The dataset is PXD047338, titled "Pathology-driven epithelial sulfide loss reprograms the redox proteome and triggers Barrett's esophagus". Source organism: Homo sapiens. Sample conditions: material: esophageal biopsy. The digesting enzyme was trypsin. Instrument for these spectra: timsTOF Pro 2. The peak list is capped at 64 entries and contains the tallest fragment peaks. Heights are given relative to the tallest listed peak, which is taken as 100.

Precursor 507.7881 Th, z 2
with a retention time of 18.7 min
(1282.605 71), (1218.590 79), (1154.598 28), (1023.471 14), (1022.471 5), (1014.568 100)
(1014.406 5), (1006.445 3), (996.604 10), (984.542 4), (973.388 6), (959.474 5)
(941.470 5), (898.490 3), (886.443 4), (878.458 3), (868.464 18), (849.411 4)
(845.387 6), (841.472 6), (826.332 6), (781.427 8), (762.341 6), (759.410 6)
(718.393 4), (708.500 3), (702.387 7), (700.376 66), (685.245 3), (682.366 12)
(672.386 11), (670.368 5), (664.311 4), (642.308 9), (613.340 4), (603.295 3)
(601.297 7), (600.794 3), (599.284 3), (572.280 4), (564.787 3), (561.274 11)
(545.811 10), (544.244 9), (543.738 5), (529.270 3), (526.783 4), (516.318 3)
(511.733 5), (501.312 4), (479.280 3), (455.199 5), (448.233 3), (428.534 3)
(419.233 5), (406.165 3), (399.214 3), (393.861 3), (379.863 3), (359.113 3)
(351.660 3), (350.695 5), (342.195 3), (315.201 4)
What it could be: {"VRYPPSPAK": "99%"}
Formula: C47H75N13O12
Calculated monoisotopic mass: 1013.5658 Da
Bonds covered: 6 of 8
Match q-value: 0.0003
Taxon: Homo sapiens
Precursor neutral mass: 1013.562 Da
Order not fixed by the main ion series: V1-R2
Identified fragments:
(1282.605 71) "unassigned", (1218.590 79) "unassigned", (1154.598 28) "unassigned", (1023.471 14) "unassigned", (1022.471 5) "unassigned", (1014.568 100) "prec"
(1014.406 5) "unassigned", (1006.445 3) "unassigned", (996.604 10) "unassigned", (984.542 4) "unassigned", (973.388 6) "unassigned", (959.474 5) "unassigned"
(941.470 5) "unassigned", (898.490 3) "y8-NH3", (886.443 4) "unassigned", (878.458 3) "unassigned", (868.464 18) "b8", (849.411 4) "unassigned"
(845.387 6) "unassigned", (841.472 6) "unassigned", (826.332 6) "unassigned", (781.427 8) "unassigned", (762.341 6) "unassigned", (759.410 6) "y7"
(718.393 4) "unassigned", (708.500 3) "unassigned", (702.387 7) "unassigned", (700.376 66) "b6", (685.245 3) "unassigned", (682.366 12) "b6-H2O"
(672.386 11) "unassigned", (670.368 5) "unassigned", (664.311 4) "unassigned", (642.308 9) "unassigned", (613.340 4) "b5", (603.295 3) "unassigned"
(601.297 7) "unassigned", (600.794 3) "unassigned", (599.284 3) "unassigned", (572.280 4) "unassigned", (564.787 3) "unassigned", (561.274 11) "unassigned"
(545.811 10) "unassigned", (544.244 9) "unassigned", (543.738 5) "unassigned", (529.270 3) "unassigned", (526.783 4) "unassigned", (516.318 3) "unassigned"
(511.733 5) "unassigned", (501.312 4) "unassigned", (479.280 3) "unassigned", (455.199 5) "unassigned", (448.233 3) "unassigned", (428.534 3) "unassigned"
(419.233 5) "b3", (406.165 3) "unassigned", (399.214 3) "b7 2+", (393.861 3) "unassigned", (379.863 3) "unassigned", (359.113 3) "unassigned"
(351.660 3) "unassigned", (350.695 5) "b6 2+", (342.195 3) "unassigned", (315.201 4) "y3"